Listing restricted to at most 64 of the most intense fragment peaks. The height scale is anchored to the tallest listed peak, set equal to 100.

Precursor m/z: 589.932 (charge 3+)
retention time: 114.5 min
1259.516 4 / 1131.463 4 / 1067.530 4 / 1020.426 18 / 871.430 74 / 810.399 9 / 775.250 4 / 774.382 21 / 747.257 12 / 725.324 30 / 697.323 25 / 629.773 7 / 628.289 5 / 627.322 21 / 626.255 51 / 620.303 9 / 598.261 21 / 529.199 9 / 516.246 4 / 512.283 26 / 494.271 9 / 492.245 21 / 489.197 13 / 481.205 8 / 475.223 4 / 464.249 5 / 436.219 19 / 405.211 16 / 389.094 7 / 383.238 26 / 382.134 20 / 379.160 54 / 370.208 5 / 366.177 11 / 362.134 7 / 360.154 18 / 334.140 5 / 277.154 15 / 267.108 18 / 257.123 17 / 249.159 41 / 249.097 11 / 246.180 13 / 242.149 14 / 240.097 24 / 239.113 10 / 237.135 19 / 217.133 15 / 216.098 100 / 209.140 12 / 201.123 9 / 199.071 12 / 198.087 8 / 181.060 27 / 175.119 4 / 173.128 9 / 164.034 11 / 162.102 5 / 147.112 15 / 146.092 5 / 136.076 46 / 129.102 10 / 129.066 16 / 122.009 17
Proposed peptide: SQYLQQC[Methylthio]PFDEHVK (0.99)
Mods: methylthio (MMTS) blocking on C7; Calculated monoisotopic mass: 1766.7756 Da; Share of listed intensity explained: 76%; Specificity: one end was not made by the enzyme; Stretches of unproven order: S1-Q2, F9-D10
Fragment annotation: {"129.102": "y1-H2O+", "136.076": "immonium Y", "147.112": "y1+", "198.087": "b2-H2O+", "199.071": "b2-NH3+", "209.140": "internal HV-CO", "216.098": "b2+", "237.135": "internal HV", "239.113": "internal EH-CO", "242.149": "internal LQ", "246.180": "y2+", "249.097": "internal EH-H2O", "249.159": "internal YL-CO", "257.123": "internal QQ", "267.108": "internal EH", "277.154": "internal YL", "360.154": "internal PFD", "362.134": "b3-NH3+", "366.177": "internal EHV", "370.208": "internal LQQ", "379.160": "b3+", "382.134": "internal DEH", "383.238": "y3+", "405.211": "internal QYL", "436.219": "y7++", "464.249": "a4+", "475.223": "b4-NH3+", "481.205": "internal DEHV", "489.197": "internal PFDE", "492.245": "b4+", "494.271": "y4-H2O+", "512.283": "y4+", "620.303": "b5+", "626.255": "internal PFDEH", "629.773": "y10-H2O++", "725.324": "internal PFDEHV", "774.382": "y6+", "871.430": "y7+", "1020.426": "y8+", "1131.463": "y9-NH3+", "1259.516": "y10-NH3+"}

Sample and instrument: Sample: Homo sapiens. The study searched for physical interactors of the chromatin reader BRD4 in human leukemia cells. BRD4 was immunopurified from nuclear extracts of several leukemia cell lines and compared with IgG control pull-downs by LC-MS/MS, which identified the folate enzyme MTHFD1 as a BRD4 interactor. Sample details: material: nuclear extract of leukemia cells; treatment: anti-BRD4 pull-down; extract: BRD4 immunopurification, on-bead digest. The protein sample was treated with trypsin for digestion. MS instrument: Q Exactive | fragmentation: HCD.